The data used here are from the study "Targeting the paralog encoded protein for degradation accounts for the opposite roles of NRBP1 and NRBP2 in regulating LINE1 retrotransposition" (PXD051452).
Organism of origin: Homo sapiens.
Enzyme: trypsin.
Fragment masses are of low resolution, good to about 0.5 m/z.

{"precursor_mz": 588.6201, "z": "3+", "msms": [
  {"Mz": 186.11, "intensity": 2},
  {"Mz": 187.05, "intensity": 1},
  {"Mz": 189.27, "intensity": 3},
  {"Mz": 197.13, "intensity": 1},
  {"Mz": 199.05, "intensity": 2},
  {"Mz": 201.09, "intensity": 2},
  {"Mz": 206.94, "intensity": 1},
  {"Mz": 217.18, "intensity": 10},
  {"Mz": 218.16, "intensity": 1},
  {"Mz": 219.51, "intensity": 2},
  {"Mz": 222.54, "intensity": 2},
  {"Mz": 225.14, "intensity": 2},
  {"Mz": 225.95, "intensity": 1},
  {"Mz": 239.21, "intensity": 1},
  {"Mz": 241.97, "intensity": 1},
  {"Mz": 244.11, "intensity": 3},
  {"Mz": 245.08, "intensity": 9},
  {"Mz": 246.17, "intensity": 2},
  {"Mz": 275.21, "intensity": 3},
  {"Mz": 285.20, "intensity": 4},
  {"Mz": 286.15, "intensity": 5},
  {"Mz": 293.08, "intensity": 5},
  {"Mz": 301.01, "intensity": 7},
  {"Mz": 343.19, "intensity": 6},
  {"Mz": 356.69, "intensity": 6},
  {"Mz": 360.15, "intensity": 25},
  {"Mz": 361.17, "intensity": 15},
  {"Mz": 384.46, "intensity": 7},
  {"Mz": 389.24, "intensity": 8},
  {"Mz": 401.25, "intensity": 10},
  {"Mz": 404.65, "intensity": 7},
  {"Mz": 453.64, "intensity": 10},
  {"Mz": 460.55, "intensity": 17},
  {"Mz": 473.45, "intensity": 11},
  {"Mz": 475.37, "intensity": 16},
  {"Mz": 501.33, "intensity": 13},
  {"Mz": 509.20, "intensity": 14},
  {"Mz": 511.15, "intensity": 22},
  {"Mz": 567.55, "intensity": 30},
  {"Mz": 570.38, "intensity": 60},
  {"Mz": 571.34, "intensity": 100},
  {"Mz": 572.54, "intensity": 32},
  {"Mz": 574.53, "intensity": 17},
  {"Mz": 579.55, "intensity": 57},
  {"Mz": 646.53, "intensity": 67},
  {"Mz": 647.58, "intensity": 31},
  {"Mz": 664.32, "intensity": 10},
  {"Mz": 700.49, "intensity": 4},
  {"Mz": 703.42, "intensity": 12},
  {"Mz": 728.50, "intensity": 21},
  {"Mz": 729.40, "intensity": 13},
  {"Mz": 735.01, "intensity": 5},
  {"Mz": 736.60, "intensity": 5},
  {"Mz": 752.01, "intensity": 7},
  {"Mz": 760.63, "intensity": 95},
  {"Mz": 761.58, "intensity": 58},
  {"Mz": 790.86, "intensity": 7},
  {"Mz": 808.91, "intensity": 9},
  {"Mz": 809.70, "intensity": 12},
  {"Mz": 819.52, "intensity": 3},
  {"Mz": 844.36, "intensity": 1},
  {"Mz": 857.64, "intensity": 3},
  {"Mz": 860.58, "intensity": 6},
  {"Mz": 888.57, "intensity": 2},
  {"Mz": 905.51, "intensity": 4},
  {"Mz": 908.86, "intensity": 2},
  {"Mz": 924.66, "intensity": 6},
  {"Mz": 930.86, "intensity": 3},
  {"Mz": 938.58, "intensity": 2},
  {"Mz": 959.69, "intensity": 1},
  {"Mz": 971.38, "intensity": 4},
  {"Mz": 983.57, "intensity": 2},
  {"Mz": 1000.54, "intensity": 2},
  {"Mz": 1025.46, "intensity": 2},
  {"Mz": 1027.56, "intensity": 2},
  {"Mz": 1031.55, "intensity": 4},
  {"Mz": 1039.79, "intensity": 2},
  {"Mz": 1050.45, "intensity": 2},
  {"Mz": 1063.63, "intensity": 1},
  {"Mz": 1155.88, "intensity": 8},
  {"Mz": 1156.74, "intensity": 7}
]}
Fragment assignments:
275.21: y(4)++
664.32: y(5)
905.51: y(7)
453.64: y(7)++
646.53: y(10)++
760.63: y(12)++
245.08: b(2)
360.15: b(3)
473.45: b(4)
570.38: b(5)
809.70: b(13)++
285.20: y(2)-H2O
217.18: a(2)
509.20: y(8)-H2O++ or y(8)-NH3++
Putative peptide: (+26)-FADLPC(cam)ELQDM(ox)VRK, medium
Neutral mass: 1762.838 Da